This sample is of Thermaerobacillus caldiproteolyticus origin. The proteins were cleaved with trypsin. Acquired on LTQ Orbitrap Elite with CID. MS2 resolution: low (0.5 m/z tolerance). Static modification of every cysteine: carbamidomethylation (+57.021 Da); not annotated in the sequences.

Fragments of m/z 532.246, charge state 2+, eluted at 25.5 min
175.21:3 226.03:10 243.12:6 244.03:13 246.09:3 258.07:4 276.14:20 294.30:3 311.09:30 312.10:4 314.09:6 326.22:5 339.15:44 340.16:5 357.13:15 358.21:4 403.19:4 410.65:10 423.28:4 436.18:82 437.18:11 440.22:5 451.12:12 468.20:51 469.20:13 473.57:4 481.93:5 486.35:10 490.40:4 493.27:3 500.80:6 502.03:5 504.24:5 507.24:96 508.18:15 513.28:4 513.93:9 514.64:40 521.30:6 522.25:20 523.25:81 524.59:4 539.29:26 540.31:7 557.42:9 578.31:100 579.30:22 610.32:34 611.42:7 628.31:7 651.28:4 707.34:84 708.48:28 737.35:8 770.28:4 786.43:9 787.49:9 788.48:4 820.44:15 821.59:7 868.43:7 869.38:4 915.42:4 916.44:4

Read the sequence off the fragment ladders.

The precursor is at m/z 532.246, its charge is 2+, and its neutral mass is 1062.477 Da.

y series from the C-terminal end, starting value H2O + H+ (19.018):
y1 175.21: +156.19 = R
y2 276.14: +100.93 = T
y3 436.18: +160.04 = C(+57.02)
y4 507.24: +71.06 = A
y5 578.31: +71.07 = A
y6 707.34: +129.03 = E
y7 820.44: +113.10 = L/I
Difference between MH+ and the last y ion: 243.04 = a mass that would fit D + K/Q, or E + N, or G + W, or R + S

Stepping through the b ions from the N-terminus, beginning from a proton (1.007):
b2 244.03: +243.02 = a mass that would fit D + K/Q, or E + N, or G + W, or R + S
b3 357.13: +113.10 = L/I
b4 486.35: +129.22 = E
b6 628.31: +141.96 = a mass that would fit A + A
Whole peptide (MH+, less water) minus the last b ion: 417.16 = residues not identified by this step

These steps get as far as {243.02}LEAACTR, leaving the gaps open. I and L are not distinguished.

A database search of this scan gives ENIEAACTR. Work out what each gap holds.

243.02 Da is EN, whose residues add up to 243.086.
Whole peptide: calculated 1062.476 Da, measured 1062.477.

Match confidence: secure
Interpreted peaks: 578.31 = y5, 507.24 = y4, 707.34 = y6, 436.18 = y3, 523.25 = parent-H2O++, 468.20 = b4-H2O or y8++, 339.15 = b3-H2O, 610.32 = b6-H2O, 708.48 = y6 iso1, 539.29 = b5-H2O, 579.30 = y5 iso1, 276.14 = y2, 357.13 = b3, 820.44 = y7, 508.18 = y4 iso1, 244.03 = b2, 437.18 = y3 iso1, 486.35 = b4, 410.65 = y7++, 226.03 = b2-H2O, 628.31 = b6, 821.59 = y7 iso1, 916.44 = y8-H2O, 770.28 = b7-H2O, 258.07 = y2-H2O, 358.21 = b3 iso1, 175.21 = y1